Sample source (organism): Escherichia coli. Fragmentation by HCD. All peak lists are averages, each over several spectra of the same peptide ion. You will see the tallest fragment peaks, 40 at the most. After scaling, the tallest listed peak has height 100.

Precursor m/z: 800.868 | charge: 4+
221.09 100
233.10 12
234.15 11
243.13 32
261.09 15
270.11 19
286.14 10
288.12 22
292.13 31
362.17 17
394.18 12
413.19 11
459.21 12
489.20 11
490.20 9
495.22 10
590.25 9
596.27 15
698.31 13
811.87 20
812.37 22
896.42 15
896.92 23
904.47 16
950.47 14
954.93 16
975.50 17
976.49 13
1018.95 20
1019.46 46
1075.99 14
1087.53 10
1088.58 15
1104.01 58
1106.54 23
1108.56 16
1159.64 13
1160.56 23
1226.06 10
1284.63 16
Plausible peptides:
1) GYATDIEMIGIEDGIVEFHRN[+0.9840]NETTSC[+57.0215]K [50%]
2) GYATDIEMIGIEDGIVEFHRNN[+0.9840]ETTSC[+57.0215]K [35%]
Too few site-determining ions to place the modification firmly.
Protein match: Metal-binding protein ZinT (zinT, P76344)
Position in protein: 100-127
Taxon: Escherichia coli
Peak labels under the best match: 394.18 = y3, 495.22 = y4, 596.27 = y5, 811.87 = y13++, 896.92 = y15++, 1018.95 = y17++, 1104.01 = y19++, 1160.56 = y20++, 1226.06 = y21++, 221.09 = b2, 292.13 = b3, 490.20 = b5-H2O, 233.10 = internal EM-CO, 243.13 = internal IE, 261.09 = internal EM, 270.11 = internal ATD-H2O, 286.14 = internal DGI, 288.12 = internal ATD, 459.21 = internal TDIE, 489.20 = internal DIEM, 812.37 = y13++ isotope, 1019.46 = y17++ isotope